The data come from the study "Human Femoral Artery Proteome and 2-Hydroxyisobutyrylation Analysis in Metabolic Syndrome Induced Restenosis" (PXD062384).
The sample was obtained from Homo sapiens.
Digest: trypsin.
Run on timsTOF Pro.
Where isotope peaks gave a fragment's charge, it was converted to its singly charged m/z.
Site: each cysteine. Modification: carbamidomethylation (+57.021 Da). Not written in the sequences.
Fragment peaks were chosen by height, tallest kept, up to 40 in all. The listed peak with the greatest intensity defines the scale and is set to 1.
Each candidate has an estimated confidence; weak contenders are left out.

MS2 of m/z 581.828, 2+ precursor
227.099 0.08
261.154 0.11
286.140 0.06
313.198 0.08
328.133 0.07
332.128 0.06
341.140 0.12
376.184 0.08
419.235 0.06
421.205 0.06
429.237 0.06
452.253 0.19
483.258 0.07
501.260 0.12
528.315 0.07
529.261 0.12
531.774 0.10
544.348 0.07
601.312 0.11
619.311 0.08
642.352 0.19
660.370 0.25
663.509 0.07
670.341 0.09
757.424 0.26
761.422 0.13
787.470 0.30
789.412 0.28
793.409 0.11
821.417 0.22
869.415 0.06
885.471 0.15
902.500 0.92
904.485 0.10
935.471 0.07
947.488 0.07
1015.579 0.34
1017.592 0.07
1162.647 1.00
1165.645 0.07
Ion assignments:
- y2 +NK, 261.154
- y5 +GLI, 544.348
- y7 +KD, 787.470
- y9 +LD, 1015.579
- b3 +FLD, 376.184
- b5 +KD, 619.311
- b7 +GL, 789.412
- b8 +I, 902.500
- y6-NH3, 642.352
- b8-NH3, 885.471
- a7, 761.422
- precursor, 1162.647
- int(DGL), 286.140
Likeliest peptide: FLDKDGLINK
Confidence: high
Modifications: none | Calculated monoisotopic mass: 1161.6394 Da | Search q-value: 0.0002 | Measured neutral mass: 1161.641 Da | Order taken from the database: L2-D3, K4-D5, G6-L7, N9-K10